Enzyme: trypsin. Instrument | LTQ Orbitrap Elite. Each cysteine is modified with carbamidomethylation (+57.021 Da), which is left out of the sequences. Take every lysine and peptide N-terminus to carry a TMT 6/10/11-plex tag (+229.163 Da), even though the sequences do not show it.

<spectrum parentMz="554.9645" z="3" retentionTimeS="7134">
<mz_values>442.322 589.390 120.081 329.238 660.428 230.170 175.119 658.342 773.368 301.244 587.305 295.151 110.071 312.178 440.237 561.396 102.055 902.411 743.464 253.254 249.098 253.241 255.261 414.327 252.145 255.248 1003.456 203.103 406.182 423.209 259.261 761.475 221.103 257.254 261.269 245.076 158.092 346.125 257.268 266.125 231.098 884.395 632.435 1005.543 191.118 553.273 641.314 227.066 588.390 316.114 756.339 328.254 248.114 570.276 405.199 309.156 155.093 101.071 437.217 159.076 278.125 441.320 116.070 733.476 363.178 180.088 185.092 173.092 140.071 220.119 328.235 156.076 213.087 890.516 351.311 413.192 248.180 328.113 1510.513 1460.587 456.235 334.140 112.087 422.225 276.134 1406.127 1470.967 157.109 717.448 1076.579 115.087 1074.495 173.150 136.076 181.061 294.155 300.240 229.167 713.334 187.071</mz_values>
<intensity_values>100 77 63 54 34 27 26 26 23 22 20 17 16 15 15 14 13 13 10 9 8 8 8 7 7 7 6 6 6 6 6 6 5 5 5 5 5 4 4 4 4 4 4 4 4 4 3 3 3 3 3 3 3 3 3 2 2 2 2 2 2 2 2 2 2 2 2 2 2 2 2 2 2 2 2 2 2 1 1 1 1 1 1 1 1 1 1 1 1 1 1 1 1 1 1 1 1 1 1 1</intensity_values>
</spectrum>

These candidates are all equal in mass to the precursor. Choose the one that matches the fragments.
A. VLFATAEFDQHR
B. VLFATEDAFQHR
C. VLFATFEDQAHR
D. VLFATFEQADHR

B, namely VLFATEDAFQHR. Matched b and y ion counts: 11 for A, 18 for B, 10 for C and 10 for D.

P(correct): 99%
Interpreted peaks:
175.119 y1
312.178 y2
440.237 y3
587.305 y4
294.155 y4²⁺
658.342 y5
773.368 y6
902.411 y7
1003.456 y8
1074.495 y9
329.238 b1
442.322 b2
589.390 b3
660.428 b4
761.475 b5
890.516 b6
1005.543 b7
1076.579 b8
157.109 y1-H2O
158.092 y1-NH3
295.151 y2-NH3
422.225 y3-H2O
423.209 y3-NH3
570.276 y4-NH3
641.314 y5-NH3
756.339 y6-NH3
884.395 y7-H2O
743.464 b5-H2O
301.244 a1
414.327 a2
561.396 a3
632.435 a4
733.476 a5
159.076 internal DA-CO
173.092 internal AT
187.071 internal DA
203.103 internal TE-CO
213.087 internal TE-H2O
227.066 internal ED-H2O
231.098 internal TE
245.076 internal ED
266.125 internal QH
276.134 internal FQ
316.114 internal EDA
328.113 internal TED-H2O
334.140 internal DAF
346.125 internal TED
413.192 internal FQH
101.071 imm. Q
102.055 imm. E
110.071 imm. H
112.087 imm. R-NH3
120.081 imm. F
230.170 tag ion